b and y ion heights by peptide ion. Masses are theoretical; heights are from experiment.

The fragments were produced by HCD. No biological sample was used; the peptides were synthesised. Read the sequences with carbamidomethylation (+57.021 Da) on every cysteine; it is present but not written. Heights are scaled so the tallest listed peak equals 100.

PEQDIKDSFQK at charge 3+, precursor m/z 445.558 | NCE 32
147.113; 36 "y1"
227.103; 42 "b2"
275.171; 8 "y2"
355.161; 20 "b3"
376.701; 24 "y6^2"
413.701; 12 "b7^2"
422.240; 7 "y3"
433.243; 49 "y7^2"
457.217; 3 "b8^2"
470.188; 100 "b4"
490.756; 4 "y8^2"
509.272; 23 "y4"
554.785; 8 "y9^2"
583.272; 16 "b5"
619.307; 15 "y10^2"
624.299; 67 "y5"
752.394; 34 "y6"
865.478; 4 "y7"
980.505; 6 "y8"

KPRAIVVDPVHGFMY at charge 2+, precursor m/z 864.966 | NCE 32
182.081; 34 "y1"
313.122; 35 "y2"
382.256; 29 "b3"
440.274; 51 "b8^2"
453.293; 14 "b4"
488.801; 42 "b9^2"
566.377; 21 "b5"
606.864; 58 "b11^2"
635.375; 100 "b12^2"
654.270; 77 "y5"
665.446; 32 "b6"
708.909; 30 "b13^2"
764.514; 34 "b7"
850.392; 19 "y7"

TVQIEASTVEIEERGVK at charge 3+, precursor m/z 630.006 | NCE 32
147.113; 22 "y1"
201.123; 100 "b2"
303.203; 6 "y3"
329.182; 39 "b3"
359.198; 3 "y6^2"
415.740; 5 "y7^2"
459.304; 12 "y4"
480.261; 10 "y8^2"
529.796; 11 "y9^2"
571.309; 4 "b5"
580.320; 17 "y10^2"
588.346; 20 "y5"
623.836; 44 "y11^2"
642.346; 2 "b6"
659.354; 54 "y12^2"
717.389; 38 "y6"
723.875; 88 "y13^2"
780.417; 73 "y14^2"
830.473; 31 "y7"
844.447; 73 "y15^2"
959.516; 60 "y8"
1058.584; 23 "y9"
1159.632; 20 "y10"
1171.620; 3 "b11"
1246.664; 25 "y11"
1300.663; 5 "b12"
1317.701; 18 "y12"
1429.706; 3 "b13"
1446.743; 22 "y13"

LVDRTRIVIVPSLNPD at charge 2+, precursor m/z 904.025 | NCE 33
213.160; 3 "b2"
231.098; 71 "y2"
345.140; 16 "y3"
477.298; 3 "b8^2"
484.288; 4 "b4"
533.840; 9 "b9^2"
583.374; 22 "b10^2"
631.901; 5 "b11^2"
642.309; 26 "y6"
675.417; 19 "b12^2"
731.959; 18 "b13^2"
740.436; 47 "y13^2"
741.378; 6 "y7"
788.980; 100 "b14^2"
837.507; 25 "b15^2"
953.589; 3 "b8"
1066.673; 4 "b9"
1165.742; 11 "b10"
1222.715; 2 "y11"
1323.763; 3 "y12"
1462.910; 3 "b13"
1576.953; 4 "b14"